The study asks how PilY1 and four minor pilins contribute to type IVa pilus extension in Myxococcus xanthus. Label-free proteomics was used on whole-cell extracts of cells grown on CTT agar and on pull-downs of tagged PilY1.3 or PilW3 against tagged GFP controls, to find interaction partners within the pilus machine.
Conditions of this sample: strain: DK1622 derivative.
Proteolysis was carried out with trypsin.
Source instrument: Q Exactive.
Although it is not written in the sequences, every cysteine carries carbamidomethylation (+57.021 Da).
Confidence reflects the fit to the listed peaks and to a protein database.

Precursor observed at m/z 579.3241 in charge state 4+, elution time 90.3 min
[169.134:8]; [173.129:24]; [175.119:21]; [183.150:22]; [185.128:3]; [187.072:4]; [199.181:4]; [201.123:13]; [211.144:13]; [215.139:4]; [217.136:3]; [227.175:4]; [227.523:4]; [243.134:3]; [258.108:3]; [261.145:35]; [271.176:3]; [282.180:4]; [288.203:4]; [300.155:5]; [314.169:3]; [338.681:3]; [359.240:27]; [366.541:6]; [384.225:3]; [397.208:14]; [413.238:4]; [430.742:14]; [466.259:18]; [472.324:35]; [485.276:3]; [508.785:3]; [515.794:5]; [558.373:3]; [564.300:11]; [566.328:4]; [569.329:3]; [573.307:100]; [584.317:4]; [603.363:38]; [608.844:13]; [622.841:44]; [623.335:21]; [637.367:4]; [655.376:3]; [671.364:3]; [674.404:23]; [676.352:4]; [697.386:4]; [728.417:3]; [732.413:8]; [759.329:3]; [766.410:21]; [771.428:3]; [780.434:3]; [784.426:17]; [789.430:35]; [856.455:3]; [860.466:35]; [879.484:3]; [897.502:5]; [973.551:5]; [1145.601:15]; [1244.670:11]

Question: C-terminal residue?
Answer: It is arginine (R).

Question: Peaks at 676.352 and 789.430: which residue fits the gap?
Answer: Here the gap is 113.078, a match for leucine or isoleucine (L/I) with its residue mass of 113.084.

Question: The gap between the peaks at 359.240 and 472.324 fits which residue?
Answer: A gap of 113.084 fits leucine or isoleucine (L/I), residue mass 113.084.

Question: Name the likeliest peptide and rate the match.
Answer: EVRPGHLAAVDVPLADAMIALR
How sure: 0.99
Competing matches: none

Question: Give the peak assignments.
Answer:
| m/z | ion |
|---|---|
| 175.119 | y1 |
| 183.150 | PL-CO internal |
| 185.128 | LA internal |
| 187.072 | AD internal |
| 201.123 | a2 |
| 211.144 | PL internal |
| 258.108 | ADA internal |
| 261.145 | b5-H2O 2+ |
| 271.176 | y2-NH3 |
| 282.180 | PLA internal |
| 288.203 | y2 |
| 300.155 | LAD internal |
| 314.169 | VDV internal |
| 338.681 | b6 2+ |
| 359.240 | y3 |
| 397.208 | PLAD internal |
| 430.742 | b8 2+ |
| 466.259 | b9 2+ |
| 472.324 | y4 |
| 515.794 | b10 2+ |
| 564.300 | b11-H2O 2+ |
| 573.307 | b11 2+ |
| 603.363 | y5 |
| 622.841 | b12 2+ |
| 671.364 | b13 2+ |
| 674.404 | y6 |
| 676.352 | b6 |
| 771.428 | b7-H2O |
| 789.430 | b7 |
| 856.455 | b17 2+ |
| 860.466 | b8 |
| 879.484 | y17-H2O 2+ |
| 973.551 | y9 |
| 1145.601 | b11 |
| 1244.670 | b12 |

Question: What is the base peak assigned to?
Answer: The ion b11 2+ accounts for m/z 573.307: the first 11 residues (EVRPGHLAAVD), charge 2+.

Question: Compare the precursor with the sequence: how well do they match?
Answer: We calculate m/z 579.3230, so the error is +2.0 ppm.